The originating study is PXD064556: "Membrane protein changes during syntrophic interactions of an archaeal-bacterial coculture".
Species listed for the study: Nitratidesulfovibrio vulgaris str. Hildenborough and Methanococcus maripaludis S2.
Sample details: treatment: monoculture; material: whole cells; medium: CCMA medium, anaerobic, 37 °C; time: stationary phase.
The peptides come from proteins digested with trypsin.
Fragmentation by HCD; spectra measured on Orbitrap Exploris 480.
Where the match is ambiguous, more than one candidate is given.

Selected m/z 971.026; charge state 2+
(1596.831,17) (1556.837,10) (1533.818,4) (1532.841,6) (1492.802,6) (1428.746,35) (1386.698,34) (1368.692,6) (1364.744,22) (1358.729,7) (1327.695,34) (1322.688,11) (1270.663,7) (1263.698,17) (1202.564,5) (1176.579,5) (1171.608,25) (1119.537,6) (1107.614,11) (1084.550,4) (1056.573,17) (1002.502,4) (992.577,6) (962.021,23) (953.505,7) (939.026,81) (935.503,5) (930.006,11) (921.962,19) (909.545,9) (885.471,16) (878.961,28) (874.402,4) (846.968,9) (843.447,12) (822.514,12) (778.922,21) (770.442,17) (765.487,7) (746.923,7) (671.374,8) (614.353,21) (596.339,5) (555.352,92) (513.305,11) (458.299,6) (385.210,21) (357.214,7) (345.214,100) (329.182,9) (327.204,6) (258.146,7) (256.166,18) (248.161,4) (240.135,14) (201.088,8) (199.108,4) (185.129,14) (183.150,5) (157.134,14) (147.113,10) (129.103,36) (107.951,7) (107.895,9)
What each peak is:
147.113: y1 +K
248.161: y2 +T
345.214: y3 +P
458.299: y4 +L
555.352: y5 +P
765.487: y7 +PI
822.514: y8 +G
909.545: y9 +S
1056.573: y10 +M(+15.99)
1171.608: y11 +D
1270.663: y12 +V
1327.695: y13 +G
1428.746: y14 +T
1556.837: y15 +K
778.922: y15^2
843.447: y16^2 +E
878.961: y17^2 +A
935.503: y18^2 +I
185.129: b2 +AI
256.166: b3 +A
385.210: b4 +E
513.305: b5 +K
614.353: b6 +T
671.374: b7 +G
770.442: b8 +V
885.471: b9 +D
1119.537: b11 +M(+15.99)S
1386.698: b14 +GPI
1596.831: b16 +PL
129.103: y1-H2O
327.204: y3-H2O
992.577: y10-CH4SO
1107.614: y11-CH4SO
1263.698: y13-CH4SO
1364.744: y14-CH4SO
746.923: y15-CH4SO^2
846.968: y17-CH4SO^2
596.339: b6-H2O
1368.692: b14-H2O
1532.841: b16-CH4SO
157.134: a2
357.214: a4
939.026: prec-CH4SO^2
962.021: prec-H2O^2
199.108: internal PT
201.088: internal AE
240.135: internal EK-H2O
258.146: internal EK
329.182: internal AEK
Assignment: AIAEKTGVDM(+15.99)SGPIPLPTK (prob. 0.99)
Formula: C85H145N21O28S; Monoisotopic mass: 1940.0289 Da; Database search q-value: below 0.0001; Organism: Methanococcus maripaludis